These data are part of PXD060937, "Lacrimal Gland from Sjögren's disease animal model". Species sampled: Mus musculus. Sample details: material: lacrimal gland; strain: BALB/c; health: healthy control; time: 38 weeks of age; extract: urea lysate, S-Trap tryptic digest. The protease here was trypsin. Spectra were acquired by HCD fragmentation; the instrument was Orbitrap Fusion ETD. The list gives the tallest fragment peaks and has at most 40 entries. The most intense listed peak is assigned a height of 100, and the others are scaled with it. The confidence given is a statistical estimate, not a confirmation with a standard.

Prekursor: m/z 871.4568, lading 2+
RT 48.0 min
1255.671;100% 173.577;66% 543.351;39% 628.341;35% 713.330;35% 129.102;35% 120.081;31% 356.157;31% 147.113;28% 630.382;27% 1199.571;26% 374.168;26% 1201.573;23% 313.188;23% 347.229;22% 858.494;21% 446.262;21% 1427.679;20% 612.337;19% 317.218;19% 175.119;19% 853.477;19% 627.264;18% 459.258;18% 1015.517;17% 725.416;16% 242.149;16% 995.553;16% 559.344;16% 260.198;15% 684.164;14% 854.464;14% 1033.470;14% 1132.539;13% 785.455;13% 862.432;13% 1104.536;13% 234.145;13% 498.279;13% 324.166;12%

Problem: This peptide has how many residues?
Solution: Residues: 17.

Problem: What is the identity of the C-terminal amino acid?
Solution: K, lysine.

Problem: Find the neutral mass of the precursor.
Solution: With 1.00728 as the proton mass, (m/z − 1.00728) × 2 = 1740.899 Da.

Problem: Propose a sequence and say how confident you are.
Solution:
* SAASGIPYHSEVPVSLK [99%]

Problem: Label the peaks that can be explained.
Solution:
y1-H2O+ 129.102
y1+ 147.113
y2+ 260.198
y3+ 347.229
b5-H2O+ 356.157
b5+ 374.168
y9++ 498.279
y5+ 543.351
y11++ 628.341
PYHSEV internal 713.330
y8+ 858.494
y9+ 995.553
b12+ 1199.571
y11+ 1255.671